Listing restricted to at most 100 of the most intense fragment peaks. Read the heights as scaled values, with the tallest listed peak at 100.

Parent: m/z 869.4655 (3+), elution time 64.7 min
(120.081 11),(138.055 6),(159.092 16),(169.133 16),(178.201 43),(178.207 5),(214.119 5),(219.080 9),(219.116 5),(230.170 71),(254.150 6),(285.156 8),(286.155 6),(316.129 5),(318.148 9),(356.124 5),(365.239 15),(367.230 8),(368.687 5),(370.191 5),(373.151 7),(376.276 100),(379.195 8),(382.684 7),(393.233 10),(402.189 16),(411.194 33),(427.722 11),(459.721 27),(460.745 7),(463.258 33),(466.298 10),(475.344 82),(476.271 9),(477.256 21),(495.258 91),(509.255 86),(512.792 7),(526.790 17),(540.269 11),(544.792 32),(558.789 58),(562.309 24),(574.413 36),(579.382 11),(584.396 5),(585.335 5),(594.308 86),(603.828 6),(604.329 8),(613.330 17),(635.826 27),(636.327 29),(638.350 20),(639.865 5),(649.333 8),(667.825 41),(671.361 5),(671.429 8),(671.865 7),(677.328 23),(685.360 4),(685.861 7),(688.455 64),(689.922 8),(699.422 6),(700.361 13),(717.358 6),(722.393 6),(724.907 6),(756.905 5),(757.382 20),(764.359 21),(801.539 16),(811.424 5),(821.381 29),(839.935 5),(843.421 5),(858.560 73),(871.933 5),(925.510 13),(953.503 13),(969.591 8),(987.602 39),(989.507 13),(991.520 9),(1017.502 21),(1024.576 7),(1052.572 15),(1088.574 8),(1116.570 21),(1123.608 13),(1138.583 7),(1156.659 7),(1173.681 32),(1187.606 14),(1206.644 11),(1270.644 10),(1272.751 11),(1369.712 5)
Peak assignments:
ion	m/z
y1 +K(+229.16)	376.276
y2 +V	475.344
y3 +V	574.413
y4 +N	688.455
y5 +L	801.539
y6 +G	858.560
y7 +E	987.602
y8 +W	1173.681
y9 +V	1272.751
b1 +(+229.16)-Y	393.233
b2 +M(+15.99)	540.269
b3 +H	677.328
b4 +S	764.359
b4++	382.684
b5 +G	821.381
b5++	411.194
b6++ +P	459.721
b7 +V	1017.502
b7++	509.255
b8 +V	1116.570
b8++	558.789
b9 +A	1187.606
b9++	594.308
b10++ +M(+15.99)	667.825
b11++ +V	717.358
y4-NH3	671.429
y7-H2O	969.591
y8-NH3	1156.659
b2-CH4SO	476.271
b3-CH4SO	613.330
b4-CH4SO	700.361
b5-CH4SO	757.382
b5-H2O++	402.189
b7-CH4SO	953.503
b8-CH4SO	1052.572
b9-CH4SO	1123.608
b10-CH4SO	1270.644
b11-CH4SO	1369.712
a1	365.239
a3	649.333
a7	989.507
a8	1088.574
internal NV	214.119
internal AM(+15.99)	219.080
internal GPV	254.150
internal GLN	285.156
internal VW	286.155
internal WE	316.129
internal VAM(+15.99)	318.148
internal WEG	373.151
W immonium	159.092
whole tag	230.170
Interpretation: (+229.16)-YM(+15.99)HSGPVVAM(+15.99)VWEGLNVVK(+229.16) - 0.99
Elemental formula: C113[13C]8H190N26[15N]2O31S2
Theoretical neutral mass: 2605.3802 Da
Precursor mass error: -2.1 ppm
Intensity explained: 68%
Backbone bonds with an ion: 18 of 18
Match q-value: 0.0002
Order not fixed by the main ion series: none

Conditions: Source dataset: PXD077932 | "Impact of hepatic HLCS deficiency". The sample under study is from Mus musculus. Sample conditions: run type: fraction series; material: liver; genotype: Hlcs floxed; time: 24 h fasted; tmt mix: eGFP-injected control and iCre-injected Hlcs liver knockout; fraction: 11. Peptides were generated by digestion with trypsin. The peptide ions were fragmented by HCD; the mass spectrometer was Orbitrap Fusion Lumos.